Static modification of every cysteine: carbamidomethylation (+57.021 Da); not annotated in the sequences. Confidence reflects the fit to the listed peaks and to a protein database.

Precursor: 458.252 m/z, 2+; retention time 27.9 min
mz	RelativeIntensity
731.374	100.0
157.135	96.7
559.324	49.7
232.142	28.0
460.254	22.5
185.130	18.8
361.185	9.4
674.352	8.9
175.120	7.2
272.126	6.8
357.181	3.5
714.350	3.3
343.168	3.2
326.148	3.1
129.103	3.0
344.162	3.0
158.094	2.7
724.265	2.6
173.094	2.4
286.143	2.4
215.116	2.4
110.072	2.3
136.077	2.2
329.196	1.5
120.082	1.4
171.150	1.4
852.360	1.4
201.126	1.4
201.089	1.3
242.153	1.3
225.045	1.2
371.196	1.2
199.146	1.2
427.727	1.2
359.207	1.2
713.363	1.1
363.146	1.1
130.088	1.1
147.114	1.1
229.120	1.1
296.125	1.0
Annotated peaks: y1+ = 175.120, y2+ = 232.142, y3+ = 361.185, y4+ = 460.254, y5+ = 559.324, y6+ = 674.352, y7+ = 731.374, b2+ = 185.130, b3+ = 242.153, b4+ = 357.181, y1-NH3+ = 158.094, y2-NH3+ = 215.116, y3-NH3+ = 344.162, y7-H2O+ = 713.363, y7-NH3+ = 714.350, a2+ = 157.135, VV-CO internal = 171.150, VV internal = 199.146, VE-CO internal = 201.126, VE internal = 229.120, GDV internal = 272.126, IGD internal = 286.143, GDVV internal = 371.196
Candidate peptides:
1. AIGDVVEGR | 0.99
Chemical formula: C38H66N12O14
Theoretical neutral mass: 914.4821 Da
Intensity explained: 92%
Species: Homo sapiens

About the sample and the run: The sample was obtained from Homo sapiens. Frag. method: HCD.